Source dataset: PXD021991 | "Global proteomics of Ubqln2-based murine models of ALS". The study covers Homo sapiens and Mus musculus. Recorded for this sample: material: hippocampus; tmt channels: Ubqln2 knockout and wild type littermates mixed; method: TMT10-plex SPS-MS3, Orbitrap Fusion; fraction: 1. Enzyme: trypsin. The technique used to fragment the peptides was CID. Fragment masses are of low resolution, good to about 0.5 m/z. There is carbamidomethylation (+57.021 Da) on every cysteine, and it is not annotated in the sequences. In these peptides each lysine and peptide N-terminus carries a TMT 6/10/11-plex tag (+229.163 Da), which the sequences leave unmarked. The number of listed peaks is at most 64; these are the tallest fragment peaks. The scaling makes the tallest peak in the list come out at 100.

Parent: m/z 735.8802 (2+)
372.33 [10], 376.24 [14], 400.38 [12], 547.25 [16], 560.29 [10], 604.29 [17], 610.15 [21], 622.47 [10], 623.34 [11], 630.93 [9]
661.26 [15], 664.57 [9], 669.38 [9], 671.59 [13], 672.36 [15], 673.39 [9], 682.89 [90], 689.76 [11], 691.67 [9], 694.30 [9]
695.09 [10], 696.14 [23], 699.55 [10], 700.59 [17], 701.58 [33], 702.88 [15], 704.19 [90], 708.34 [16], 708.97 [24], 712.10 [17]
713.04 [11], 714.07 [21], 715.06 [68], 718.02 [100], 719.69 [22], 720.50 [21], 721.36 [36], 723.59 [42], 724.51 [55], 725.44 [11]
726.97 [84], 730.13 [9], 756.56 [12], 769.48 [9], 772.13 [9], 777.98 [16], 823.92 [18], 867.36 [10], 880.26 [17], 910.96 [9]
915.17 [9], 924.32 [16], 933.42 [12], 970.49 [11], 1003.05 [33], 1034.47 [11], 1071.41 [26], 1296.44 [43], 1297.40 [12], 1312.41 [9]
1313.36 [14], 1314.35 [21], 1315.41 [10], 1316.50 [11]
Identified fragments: y8 867.36 | y9 +G 924.32 | y10 +F 1071.41 | b3 +GLF 547.25 | b4 +G 604.29 | b5 +G 661.26 | b8 +SGQ 933.42 | b9 +T 1034.47 | b11 +FD 1296.44 | prec-H2O++ 726.97 | b11 13C 1297.40
Hits:
  GLFGGSGQTFDR (prob. 99%)
Elemental formula: C62[13C]4H100N17[15N]O20 | Error: -0.5 ppm | Matched intensity: 19% | Backbone bonds with an ion: 7 of 11 | Precursor neutral mass: 1469.746 Da